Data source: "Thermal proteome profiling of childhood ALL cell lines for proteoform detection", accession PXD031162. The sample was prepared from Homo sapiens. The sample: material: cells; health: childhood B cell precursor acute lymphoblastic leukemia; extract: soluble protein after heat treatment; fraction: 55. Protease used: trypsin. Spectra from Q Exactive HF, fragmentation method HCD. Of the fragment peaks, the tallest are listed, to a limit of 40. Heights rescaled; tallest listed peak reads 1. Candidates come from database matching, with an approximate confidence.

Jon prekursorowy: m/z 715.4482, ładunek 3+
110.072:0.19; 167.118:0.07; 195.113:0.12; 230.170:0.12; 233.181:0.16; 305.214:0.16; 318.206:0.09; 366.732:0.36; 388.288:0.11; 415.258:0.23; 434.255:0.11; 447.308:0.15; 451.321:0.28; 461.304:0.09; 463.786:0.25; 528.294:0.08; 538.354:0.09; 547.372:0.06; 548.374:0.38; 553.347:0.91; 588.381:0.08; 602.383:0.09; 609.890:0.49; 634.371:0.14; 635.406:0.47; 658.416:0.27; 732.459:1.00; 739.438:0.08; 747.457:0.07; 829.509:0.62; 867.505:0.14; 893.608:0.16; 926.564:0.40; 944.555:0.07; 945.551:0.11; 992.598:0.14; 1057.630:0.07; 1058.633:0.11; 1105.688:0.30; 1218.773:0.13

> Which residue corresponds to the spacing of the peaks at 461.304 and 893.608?
The separation is 432.304, consistent with lysine (K) with a TMTpro tag at residue mass 432.302.

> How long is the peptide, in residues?
A total of 12 residues.

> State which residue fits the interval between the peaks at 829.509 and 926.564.
The gap equals 97.055 and corresponds to proline (P), which has a residue mass of 97.053.

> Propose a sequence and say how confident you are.
(+304.21)-GVK(+304.21)PDLPPPPSK(+304.21) (0.99)

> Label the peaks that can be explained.
int PP-28 (167.118) | int PP (195.113) | whole tag (305.214) | y3(2+) (318.206) | y4(2+) (366.732) | y5(2+) (415.258) | b3(2+) (447.308) | y1 (451.321) | b2 (461.304) | y6(2+) (463.786) | y2 (538.354) | b5(2+) (553.347) | b6(2+) (609.890) | y3 (635.406) | b7(2+) (658.416) | y4 (732.459) | y5 (829.509) | b3 (893.608) | y6 (926.564) | b5 (1105.688) | b6 (1218.773)